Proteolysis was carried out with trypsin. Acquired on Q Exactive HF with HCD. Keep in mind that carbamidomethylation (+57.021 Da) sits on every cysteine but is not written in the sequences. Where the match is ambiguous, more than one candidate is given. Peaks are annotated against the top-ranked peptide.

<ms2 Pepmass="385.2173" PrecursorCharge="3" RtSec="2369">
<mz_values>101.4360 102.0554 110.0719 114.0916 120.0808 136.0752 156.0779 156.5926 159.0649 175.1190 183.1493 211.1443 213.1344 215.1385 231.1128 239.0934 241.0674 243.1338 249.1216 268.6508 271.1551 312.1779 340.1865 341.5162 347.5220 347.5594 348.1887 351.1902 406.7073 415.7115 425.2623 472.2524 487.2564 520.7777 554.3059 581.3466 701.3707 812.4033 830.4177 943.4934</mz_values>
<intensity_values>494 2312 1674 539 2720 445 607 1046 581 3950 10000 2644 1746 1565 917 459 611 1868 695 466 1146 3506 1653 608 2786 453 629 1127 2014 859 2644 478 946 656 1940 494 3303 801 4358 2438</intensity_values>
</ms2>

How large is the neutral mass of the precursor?
Using (m/z − 1.00728) × 3, the mass is 1152.630 Da.

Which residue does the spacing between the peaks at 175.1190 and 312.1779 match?
The gap comes to 137.0589. The residue that fits is histidine (H), residue mass 137.0589.

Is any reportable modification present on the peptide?
No.

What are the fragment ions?
175.1190 [y1 +R] | 312.1779 [y2 +H] | 156.5926 [y2 2+] | 425.2623 [y3 +L] | 213.1344 [y3 2+] | 554.3059 [y4 +E] | 701.3707 [y5 +F] | 351.1902 [y5 2+] | 830.4177 [y6 +E] | 415.7115 [y6 2+] | 943.4934 [y7 +I] | 472.2524 [y7 2+] | 520.7777 [y8 2+ +P] | 347.5220 [y8 3+] | 211.1443 [b2 +LP] | 268.6508 [y4-H2O 2+] | 812.4033 [y6-H2O] | 406.7073 [y6-H2O 2+] | 183.1493 [a2] | 215.1385 [IE-CO internal] | 243.1338 [IE internal] | 340.1865 [PIE internal] | 487.2564 [PIEF internal] | 102.0554 [imm(E)] | 110.0719 [imm(H)] | 120.0808 [imm(F)]

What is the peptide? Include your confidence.
LPIEFELHR
How sure: 0.99